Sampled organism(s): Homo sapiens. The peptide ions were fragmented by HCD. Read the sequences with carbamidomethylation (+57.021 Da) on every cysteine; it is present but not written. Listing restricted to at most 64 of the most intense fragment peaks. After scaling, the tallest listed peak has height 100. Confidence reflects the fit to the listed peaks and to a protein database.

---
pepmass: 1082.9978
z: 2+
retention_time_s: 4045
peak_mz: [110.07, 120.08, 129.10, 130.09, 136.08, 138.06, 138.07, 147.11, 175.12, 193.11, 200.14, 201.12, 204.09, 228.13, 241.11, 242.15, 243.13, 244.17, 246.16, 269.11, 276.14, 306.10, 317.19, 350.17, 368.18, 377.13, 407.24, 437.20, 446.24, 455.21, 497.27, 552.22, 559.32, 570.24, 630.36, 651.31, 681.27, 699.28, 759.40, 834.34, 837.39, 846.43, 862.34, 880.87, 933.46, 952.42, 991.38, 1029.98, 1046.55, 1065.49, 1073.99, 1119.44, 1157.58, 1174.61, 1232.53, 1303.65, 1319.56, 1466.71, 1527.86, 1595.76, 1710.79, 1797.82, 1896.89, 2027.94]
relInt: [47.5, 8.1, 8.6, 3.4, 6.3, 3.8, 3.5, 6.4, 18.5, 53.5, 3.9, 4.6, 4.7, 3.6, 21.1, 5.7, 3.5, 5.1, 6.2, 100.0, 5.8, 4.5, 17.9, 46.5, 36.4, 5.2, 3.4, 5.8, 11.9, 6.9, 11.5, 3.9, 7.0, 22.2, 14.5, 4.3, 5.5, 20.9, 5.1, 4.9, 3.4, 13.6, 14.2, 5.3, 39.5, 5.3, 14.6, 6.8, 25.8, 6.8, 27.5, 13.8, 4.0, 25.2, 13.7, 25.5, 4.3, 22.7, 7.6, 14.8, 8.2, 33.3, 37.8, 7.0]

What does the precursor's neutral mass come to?
It comes to 2163.981 Da, via (m/z − 1.00728) × 2.

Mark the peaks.
175.12 = y1 | 246.16 = y2 | 317.19 = y3 | 446.24 = y4 | 559.32 = y5 | 630.36 = y6 | 759.40 = y7 | 846.43 = y8 | 933.46 = y9 | 1046.55 = y10 | 1174.61 = y11 | 1303.65 = y12 | 1466.71 = y13 | 1595.76 = y14 | 1710.79 = y15 | 1797.82 = y16 | 1896.89 = y17 | 2027.94 = y18 | 269.11 = b2 | 368.18 = b3 | 455.21 = b4 | 570.24 = b5 | 699.28 = b6 | 862.34 = b7 | 991.38 = b8 | 1119.44 = b9 | 1232.53 = b10 | 1319.56 = b11 | 1157.58 = y11-NH3 | 350.17 = b3-H2O | 437.20 = b4-H2O | 552.22 = b5-H2O | 681.27 = b6-H2O | 241.11 = a2 | 834.34 = a7 | 1073.99 = p-H2O(2+) | 201.12 = internal LS | 242.15 = internal QL | 243.13 = internal LE | 110.07 = immonium H | 136.08 = immonium Y

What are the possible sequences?
HMVSDEYEQLSSEALEAAR
Confidence in the match: near certain

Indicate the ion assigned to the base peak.
The ion b2 gives the peak at m/z 269.11; it corresponds to the first 2 residues (HM), charge 1+.

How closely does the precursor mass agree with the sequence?
With a calculated m/z of 1082.9944, the error comes to +3.1 ppm.